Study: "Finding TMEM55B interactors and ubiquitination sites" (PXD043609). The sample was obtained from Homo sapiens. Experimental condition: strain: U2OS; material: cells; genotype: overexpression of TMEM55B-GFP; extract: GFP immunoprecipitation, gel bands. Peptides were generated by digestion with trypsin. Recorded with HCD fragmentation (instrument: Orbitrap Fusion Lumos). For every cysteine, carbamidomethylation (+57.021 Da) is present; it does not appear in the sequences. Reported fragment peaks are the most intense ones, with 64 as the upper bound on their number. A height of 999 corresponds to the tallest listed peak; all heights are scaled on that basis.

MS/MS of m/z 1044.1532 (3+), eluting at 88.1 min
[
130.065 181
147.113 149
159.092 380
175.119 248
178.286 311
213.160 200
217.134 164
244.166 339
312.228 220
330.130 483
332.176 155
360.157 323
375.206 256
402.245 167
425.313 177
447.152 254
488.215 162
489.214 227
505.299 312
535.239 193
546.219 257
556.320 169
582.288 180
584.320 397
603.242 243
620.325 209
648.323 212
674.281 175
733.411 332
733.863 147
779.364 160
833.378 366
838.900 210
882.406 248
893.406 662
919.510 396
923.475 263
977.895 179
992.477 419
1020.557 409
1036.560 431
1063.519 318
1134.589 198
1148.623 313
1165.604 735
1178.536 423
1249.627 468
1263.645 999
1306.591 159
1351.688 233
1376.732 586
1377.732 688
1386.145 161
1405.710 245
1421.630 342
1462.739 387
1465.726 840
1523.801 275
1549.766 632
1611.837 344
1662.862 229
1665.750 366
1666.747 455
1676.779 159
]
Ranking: {"VLAHYPQNIEWNPFDQDAVNMLCMPK": "99%"}
PTMs: only the fixed ones
Chemical formula: C140H208N36O40S3
Calculated mass: 3129.4511 Da
Precursor error: -4.2 ppm
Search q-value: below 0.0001
Organism: Homo sapiens
Observed mass: 3129.438 Da
Order not shown by the fragments: V1-L2, A3-Y5, P6-N8, P13-F14
Ion assignments: y(1) at 147.113, y(2) at 244.166, y(3) at 375.206, y(4) at 535.239, y(5) at 648.323, y(6) at 779.364, y(7) at 893.406, y(8) at 992.477, y(9) at 1063.519, y(10) at 1178.536, y(11) at 1306.591, y(12) at 1421.630, y(14) at 1665.750, y(14)++ at 833.378, b(2) at 213.160, b(5) at 584.320, b(8) at 923.475, b(9) at 1036.560, b(10) at 1165.604, b(11) at 1351.688, b(12) at 1465.726, int(PFD) at 360.157, int(PFDQ) at 488.215, int(PQNIE) at 582.288, int(PFDQD) at 603.242, int(PFDQDA) at 674.281, imm. W at 159.092, y(14) 13C at 1666.747